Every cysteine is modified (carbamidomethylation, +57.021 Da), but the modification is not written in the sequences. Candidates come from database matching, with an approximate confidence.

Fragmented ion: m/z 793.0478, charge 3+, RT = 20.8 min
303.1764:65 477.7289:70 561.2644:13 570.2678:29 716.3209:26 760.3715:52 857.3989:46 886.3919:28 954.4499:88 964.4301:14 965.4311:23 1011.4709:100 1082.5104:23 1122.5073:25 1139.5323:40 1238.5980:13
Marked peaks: 857.40 y9, 954.45 y10 +P, 477.73 y10^2, 1011.47 y11 +G, 716.32 b8, 886.39 b10 +P[+15.9949]G, 1082.51 b12 +PV, 1139.53 b13 +G, 570.27 b13^2, 1238.60 b14 +V, 965.43 b11-H2O, 1122.51 b13-NH3, 561.26 b13-H2O^2
Putative peptide: GDTGAKGEP[+15.9949]GPVGVQGPP[+15.9949]GPAGEEGK, probability 35%
Measured neutral mass: 2376.122 Da

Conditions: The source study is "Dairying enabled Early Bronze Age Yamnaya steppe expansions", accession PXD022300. Species: Homo sapiens. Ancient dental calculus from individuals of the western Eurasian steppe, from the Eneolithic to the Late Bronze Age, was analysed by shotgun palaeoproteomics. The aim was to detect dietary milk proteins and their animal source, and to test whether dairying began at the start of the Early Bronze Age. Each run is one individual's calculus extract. The protease used was trypsin. Acquisition was done on Q Exactive HF.